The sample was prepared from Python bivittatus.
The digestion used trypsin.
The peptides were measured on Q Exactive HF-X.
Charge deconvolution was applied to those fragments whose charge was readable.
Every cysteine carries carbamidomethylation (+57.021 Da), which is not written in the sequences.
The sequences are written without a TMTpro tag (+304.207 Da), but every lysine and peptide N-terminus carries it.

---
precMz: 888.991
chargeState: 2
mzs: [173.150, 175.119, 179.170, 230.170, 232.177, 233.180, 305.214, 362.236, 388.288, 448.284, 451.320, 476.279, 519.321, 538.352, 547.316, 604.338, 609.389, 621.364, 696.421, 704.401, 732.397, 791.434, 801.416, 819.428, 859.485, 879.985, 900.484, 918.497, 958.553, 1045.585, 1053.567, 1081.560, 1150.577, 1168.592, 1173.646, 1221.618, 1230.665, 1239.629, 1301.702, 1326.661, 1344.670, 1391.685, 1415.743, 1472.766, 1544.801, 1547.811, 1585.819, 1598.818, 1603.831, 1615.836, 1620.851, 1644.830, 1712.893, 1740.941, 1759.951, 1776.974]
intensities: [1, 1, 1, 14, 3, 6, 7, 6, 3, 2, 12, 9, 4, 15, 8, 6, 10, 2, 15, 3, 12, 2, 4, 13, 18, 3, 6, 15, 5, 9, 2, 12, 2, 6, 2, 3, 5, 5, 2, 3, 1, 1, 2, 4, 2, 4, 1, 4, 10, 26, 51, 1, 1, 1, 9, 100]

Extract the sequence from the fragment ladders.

Precursor at m/z 888.991 and 2+, hence neutral mass 1775.967 Da.

Series: y; read from: C-terminus; start: water plus a proton (19.018):
y1 451.320: +432.302 = K(+304.21)
y2 538.352: +87.032 = S
y3 609.389: +71.037 = A
y4 696.421: +87.032 = S
y5 859.485: +163.064 = Y
y6 958.553: +99.068 = V
y7 1045.585: +87.032 = S
y8 1173.646: +128.061 = Q
y9 1230.665: +57.019 = G
y10 1301.702: +71.037 = A
y11 1415.743: +114.041 = N
Difference between MH+ and the last y ion: 361.23 = G with the terminal +304.21

The b ions, taken from the N-terminus, build up from a proton (1.007):
b1 362.236: +361.229 = G with the terminal +304.21
b2 476.279: +114.043 = N
b3 547.316: +71.037 = A
b4 604.338: +57.022 = G
b5 732.397: +128.059 = Q
b6 819.428: +87.031 = S
b7 918.497: +99.069 = V
b8 1081.560: +163.063 = Y
b9 1168.592: +87.032 = S
b10 1239.629: +71.037 = A
b11 1326.661: +87.032 = S
Going from the last b ion to the whole peptide (MH+ minus water): 432.30 = K(+304.21)

Record: peptide GNAGQSVYSASK, matched; mass 1775.966 Da, calculated.

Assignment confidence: firm, 99%
Ion assignments:
mz,ion
305.214,whole tag
362.236,b1
448.284,a2
451.320,y1
476.279,b2
519.321,a3
538.352,y2
547.316,b3
604.338,b4
609.389,y3
696.421,y4
704.401,a5
732.397,b5
791.434,a6
801.416,b6-H2O
819.428,b6
859.485,y5
879.985,prec-H2O²⁺
900.484,b7-H2O
918.497,b7
958.553,y6
1045.585,y7
1053.567,a8
1081.560,b8
1150.577,b9-H2O
1168.592,b9
1173.646,y8
1221.618,b10-H2O
1230.665,y9
1239.629,b10
1301.702,y10
1326.661,b11
1415.743,y11
1776.974,prec